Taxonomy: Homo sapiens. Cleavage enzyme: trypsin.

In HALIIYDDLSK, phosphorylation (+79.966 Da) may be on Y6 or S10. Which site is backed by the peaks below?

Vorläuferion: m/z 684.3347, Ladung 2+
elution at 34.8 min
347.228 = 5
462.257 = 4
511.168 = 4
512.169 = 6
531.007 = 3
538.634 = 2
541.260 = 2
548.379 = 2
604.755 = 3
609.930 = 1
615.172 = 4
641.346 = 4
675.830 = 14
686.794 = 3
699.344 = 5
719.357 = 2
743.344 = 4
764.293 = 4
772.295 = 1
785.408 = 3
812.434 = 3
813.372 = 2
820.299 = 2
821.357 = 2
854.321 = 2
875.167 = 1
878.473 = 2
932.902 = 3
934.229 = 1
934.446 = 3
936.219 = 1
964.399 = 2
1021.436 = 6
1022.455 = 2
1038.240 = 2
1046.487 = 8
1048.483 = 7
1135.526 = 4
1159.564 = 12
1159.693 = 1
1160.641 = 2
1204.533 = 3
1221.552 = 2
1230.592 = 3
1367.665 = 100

The position is Y6, as in HALIIY[Phospho]DDLSK. ion(s): y3 at 347.228, y4 at 462.257 and b8 at 1021.436 | fits: Y6 | does not fit: S10.

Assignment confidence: very strong, 99%
Interpreted peaks:
y3	347.228
y4	462.257
p-NH3²⁺	675.830
y6	820.299
b8	1021.436
y8	1046.487
y9	1159.564
b10	1221.552
y10	1230.592
p	1367.665